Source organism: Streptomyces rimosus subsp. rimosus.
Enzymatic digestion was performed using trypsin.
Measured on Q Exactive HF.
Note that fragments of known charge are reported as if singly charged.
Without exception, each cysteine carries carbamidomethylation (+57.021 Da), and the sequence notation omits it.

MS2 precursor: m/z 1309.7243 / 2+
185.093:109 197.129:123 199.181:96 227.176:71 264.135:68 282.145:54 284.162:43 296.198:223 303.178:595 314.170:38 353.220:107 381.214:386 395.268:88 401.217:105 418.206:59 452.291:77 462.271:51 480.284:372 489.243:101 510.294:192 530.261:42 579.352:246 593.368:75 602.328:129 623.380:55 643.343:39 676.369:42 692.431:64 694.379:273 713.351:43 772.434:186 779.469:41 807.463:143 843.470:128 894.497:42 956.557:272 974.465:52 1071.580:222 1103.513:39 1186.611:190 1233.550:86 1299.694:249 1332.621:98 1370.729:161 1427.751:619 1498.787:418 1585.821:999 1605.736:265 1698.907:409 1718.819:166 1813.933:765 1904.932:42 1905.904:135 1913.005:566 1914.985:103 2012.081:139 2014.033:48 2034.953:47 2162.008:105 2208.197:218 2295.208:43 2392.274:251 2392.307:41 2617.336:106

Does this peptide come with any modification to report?
No modifications to list.

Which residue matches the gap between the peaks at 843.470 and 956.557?
The interval measures 113.087 and matches leucine or isoleucine (L/I), residue mass 113.084.

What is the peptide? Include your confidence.
LIPSPVVVDISAGALDDLAGLLADQR (0.99)

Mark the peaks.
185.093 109 PS internal
197.129 123 PV internal
199.181 96 a2+
227.176 71 b2+
264.135 68 PSP-H2O internal
282.145 54 PSP internal
284.162 43 SPV internal
296.198 223 PVV internal
303.178 595 y2+
314.170 38 VVD internal
353.220 107 ?
381.214 386 PSPV internal
395.268 88 PVVV internal
401.217 105 ?
418.206 59 y3+
452.291 77 ?
462.271 51 ?
480.284 372 PSPVV internal
489.243 101 y4+
510.294 192 PVVVD internal
530.261 42 ?
579.352 246 PSPVVV internal
593.368 75 ?
602.328 129 y5+
623.380 55 PVVVDI internal
643.343 39 ?
676.369 42 ?
692.431 64 ?
694.379 273 ?
713.351 43 ?
772.434 186 y7+
779.469 41 ?
807.463 143 ?
843.470 128 y8+
894.497 42 ?
956.557 272 y9+
974.465 52 ?
1071.580 222 y10+
1103.513 39 ?
1186.611 190 y11+
1233.550 86 ?
1299.694 249 y12+
1332.621 98 ?
1370.729 161 y13+
1427.751 619 y14+
1498.787 418 y15+
1585.821 999 y16+
1605.736 265 ?
1698.907 409 y17+
1718.819 166 ?
1813.933 765 y18+
1904.932 42 ?
1905.904 135 ?
1913.005 566 y19+
1914.985 103 ?
2012.081 139 y20+
2014.033 48 ?
2034.953 47 ?
2162.008 105 ?
2208.197 218 y22+
2295.208 43 y23+
2392.274 251 y24+
2392.307 41 ?
2617.336 106 ?